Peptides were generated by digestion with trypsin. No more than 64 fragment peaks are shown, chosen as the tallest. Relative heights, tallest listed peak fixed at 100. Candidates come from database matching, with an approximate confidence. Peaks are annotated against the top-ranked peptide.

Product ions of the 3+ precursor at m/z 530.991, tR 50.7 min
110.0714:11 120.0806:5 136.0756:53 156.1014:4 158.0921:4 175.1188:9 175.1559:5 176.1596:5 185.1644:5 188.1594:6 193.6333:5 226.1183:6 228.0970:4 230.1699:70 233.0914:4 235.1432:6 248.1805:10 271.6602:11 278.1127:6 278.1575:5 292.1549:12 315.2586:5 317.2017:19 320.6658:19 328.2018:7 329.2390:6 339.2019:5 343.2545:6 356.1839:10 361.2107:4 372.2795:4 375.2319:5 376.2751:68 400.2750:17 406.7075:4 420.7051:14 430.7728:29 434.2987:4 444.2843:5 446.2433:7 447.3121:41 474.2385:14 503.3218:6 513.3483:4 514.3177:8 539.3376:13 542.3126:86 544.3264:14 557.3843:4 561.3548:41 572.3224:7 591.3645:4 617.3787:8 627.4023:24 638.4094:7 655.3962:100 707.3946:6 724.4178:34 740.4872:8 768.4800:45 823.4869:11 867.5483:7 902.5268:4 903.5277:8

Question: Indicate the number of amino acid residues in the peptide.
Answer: 10 residues long.

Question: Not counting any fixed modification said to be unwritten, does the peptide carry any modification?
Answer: Yes. To report: a TMT 6/10/11-plex tag on the N-terminus and a TMT 6/10/11-plex tag on K10.

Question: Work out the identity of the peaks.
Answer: 136.0756 Imm-Y, 226.1183 int. PQ, 230.1699 whole tag, 278.1127 int. YN, 317.2017 b1, 339.2019 int. PQL, 376.2751 y1, 447.3121 y2, 514.3177 a3, 542.3126 b3, 544.3264 y3-NH3, 561.3548 y3, 627.4023 a4, 655.3962 b4, 707.3946 y4-NH3, 724.4178 y4, 740.4872 a5, 768.4800 b5, 823.4869 y5, 867.5483 b6

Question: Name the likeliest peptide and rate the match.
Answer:
- (tmt)-SPQLLVYNAK(tmt)	0.99